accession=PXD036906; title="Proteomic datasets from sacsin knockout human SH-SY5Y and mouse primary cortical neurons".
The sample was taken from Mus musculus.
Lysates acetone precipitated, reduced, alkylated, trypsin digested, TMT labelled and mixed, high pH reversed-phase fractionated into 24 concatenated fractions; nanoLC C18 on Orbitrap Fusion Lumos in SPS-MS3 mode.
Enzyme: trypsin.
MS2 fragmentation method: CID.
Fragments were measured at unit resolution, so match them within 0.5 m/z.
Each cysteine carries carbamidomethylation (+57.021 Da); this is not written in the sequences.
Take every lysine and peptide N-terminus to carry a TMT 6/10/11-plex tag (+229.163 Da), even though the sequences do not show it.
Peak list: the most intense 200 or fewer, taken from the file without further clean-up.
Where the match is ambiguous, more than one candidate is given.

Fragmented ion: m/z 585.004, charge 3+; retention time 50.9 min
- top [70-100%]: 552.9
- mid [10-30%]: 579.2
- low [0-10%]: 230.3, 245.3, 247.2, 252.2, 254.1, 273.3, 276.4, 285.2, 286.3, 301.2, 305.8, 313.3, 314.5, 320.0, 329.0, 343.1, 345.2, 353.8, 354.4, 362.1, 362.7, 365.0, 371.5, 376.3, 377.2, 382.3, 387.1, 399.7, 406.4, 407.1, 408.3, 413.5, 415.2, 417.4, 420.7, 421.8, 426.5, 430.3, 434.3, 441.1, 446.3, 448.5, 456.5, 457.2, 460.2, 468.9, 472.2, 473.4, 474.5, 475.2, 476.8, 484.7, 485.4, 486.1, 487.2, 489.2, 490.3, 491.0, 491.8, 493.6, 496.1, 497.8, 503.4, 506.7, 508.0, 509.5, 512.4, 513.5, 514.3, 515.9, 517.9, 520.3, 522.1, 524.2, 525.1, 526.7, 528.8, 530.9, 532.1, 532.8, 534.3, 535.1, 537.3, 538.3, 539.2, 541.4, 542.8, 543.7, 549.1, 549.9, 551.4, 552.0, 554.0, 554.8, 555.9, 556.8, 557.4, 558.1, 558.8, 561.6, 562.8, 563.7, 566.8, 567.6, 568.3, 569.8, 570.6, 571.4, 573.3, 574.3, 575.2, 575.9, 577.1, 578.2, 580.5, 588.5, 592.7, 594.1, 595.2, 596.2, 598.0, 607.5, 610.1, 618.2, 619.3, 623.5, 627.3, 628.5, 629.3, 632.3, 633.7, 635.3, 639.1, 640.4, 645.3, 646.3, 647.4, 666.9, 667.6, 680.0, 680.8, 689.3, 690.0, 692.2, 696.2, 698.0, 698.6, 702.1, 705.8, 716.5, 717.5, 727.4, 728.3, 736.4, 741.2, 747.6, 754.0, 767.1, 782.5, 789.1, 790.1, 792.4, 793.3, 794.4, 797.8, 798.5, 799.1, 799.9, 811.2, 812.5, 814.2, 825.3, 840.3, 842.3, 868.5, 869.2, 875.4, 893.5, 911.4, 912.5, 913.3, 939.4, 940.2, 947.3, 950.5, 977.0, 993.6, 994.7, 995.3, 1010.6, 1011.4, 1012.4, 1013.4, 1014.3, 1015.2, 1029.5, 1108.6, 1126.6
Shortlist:
  LSEPAIATNHNK (confidence 90%)
Elemental formula: C71[13C]8H131N19[15N]2O23
Interpreted peaks: {"490.3": "y2", "579.2": "precursor-H2O+++"}